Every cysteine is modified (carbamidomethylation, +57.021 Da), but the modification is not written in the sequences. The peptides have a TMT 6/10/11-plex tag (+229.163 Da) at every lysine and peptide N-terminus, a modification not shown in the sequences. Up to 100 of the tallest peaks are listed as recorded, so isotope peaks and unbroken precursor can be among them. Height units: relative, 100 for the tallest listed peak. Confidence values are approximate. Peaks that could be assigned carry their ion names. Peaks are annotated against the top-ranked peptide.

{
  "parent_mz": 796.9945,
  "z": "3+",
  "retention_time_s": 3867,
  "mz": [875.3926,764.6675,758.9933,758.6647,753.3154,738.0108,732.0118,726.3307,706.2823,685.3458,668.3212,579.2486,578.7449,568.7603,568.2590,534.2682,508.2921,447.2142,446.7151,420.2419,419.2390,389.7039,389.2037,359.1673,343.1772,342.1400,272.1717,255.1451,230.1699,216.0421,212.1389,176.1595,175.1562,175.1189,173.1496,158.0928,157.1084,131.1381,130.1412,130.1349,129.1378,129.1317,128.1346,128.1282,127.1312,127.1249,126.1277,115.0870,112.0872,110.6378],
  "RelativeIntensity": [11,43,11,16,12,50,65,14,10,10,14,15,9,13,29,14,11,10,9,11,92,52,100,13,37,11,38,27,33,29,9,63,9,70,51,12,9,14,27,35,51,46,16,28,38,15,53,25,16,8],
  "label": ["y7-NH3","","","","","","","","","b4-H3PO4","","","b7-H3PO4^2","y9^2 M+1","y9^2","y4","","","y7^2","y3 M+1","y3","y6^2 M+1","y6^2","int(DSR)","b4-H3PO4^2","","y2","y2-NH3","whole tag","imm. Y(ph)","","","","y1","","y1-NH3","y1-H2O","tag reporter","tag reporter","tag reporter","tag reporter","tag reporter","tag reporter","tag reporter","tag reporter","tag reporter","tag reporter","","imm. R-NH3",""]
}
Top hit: S(+79.97)RDDLY(+79.97)DQDDSRDFPR 0.99
Modified residues: phosphorylation on S1 and phosphorylation on Y6 | Elemental formula: C90[13C]4H144N27[15N]O41P2 | Error: -0.3 ppm | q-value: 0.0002 | Species: Homo sapiens | Residues whose order the peaks leave open: S1-D7, Q8-D9, S11-R12

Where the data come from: Taxon: Homo sapiens. Recorded for this sample: material: epithelial cells; health: HER2-positive breast cancer; extract: phosphotyrosine immunoprecipitation and IMAC phosphopeptide enrichment. Proteins were digested with trypsin. The instrument was Q Exactive, and the fragmentation method was HCD.